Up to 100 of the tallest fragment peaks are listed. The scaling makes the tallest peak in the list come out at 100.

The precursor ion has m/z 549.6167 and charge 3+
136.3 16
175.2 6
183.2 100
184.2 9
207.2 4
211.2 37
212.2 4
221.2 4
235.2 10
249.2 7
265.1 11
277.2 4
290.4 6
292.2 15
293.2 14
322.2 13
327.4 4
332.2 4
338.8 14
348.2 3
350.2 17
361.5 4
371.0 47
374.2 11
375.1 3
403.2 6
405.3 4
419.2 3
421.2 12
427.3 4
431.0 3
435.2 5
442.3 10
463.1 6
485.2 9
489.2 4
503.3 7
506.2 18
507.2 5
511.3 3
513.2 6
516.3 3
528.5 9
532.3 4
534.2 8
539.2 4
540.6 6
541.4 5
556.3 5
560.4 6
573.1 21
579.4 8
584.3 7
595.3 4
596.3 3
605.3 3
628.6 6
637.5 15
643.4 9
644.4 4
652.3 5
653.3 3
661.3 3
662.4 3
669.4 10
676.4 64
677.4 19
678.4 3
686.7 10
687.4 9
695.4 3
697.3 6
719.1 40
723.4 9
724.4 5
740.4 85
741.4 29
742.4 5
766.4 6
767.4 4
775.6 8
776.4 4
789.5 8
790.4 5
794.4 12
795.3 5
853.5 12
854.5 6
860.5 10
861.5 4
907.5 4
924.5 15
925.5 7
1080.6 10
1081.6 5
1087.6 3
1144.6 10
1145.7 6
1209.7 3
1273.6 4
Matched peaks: 175.2 = y1 +R; 322.2 = y2 +M[Oxidation]; 435.2 = y3 +I; 506.2 = y4 +A; 643.4 = y5 +H; 740.4 = y6 +P; 371.0 = y6^2; 853.5 = y7 +L; 427.3 = y7^2; 924.5 = y8 +A; 1087.6 = y9 +Y; 1144.6 = y10 +G; 573.1 = y10^2; 1273.6 = y11 +E; 637.5 = y11^2; 719.1 = y12^2 +Y; 775.6 = y13^2 +I; 211.2 = b2 +PI; 374.2 = b3 +Y; 503.3 = b4 +E; 560.4 = b5 +G; 723.4 = b6 +Y; 794.4 = b7 +A; 907.5 = b8 +L; 489.2 = y4-NH3; 485.2 = b4-H2O; 183.2 = a2; 375.1 = b3 13C; 507.2 = y4 13C; 644.4 = y5 13C; 724.4 = b6 13C; 741.4 = y6 13C; 795.3 = b7 13C; 854.5 = y7 13C; 925.5 = y8 13C; 1145.7 = y10 13C
Best hit: PIYEGYALPHAIM[Oxidation]R - 99%
PTMs: oxidation on M13
Calculated mass: 1645.8286 Da
Error: -0.2 ppm
Share of listed intensity explained: 55%
Backbone bonds with an ion: 13 of 13
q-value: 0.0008
Measured neutral mass: 1645.828 Da
Termini: one end was not made by the enzyme
Stretches of unproven order: none

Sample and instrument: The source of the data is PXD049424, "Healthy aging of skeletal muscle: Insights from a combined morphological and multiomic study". This one is from Homo sapiens. Sample details: material: skeletal muscle biopsy; clinical group: healthy (no neuromuscular disorder); extract: whole tissue protein lysate, tryptic digest. Digestion of the proteins employed trypsin. Fragmentation: HCD; instrument: Orbitrap Fusion Lumos. Low-resolution MS/MS; allow 0.5 m/z on fragment masses.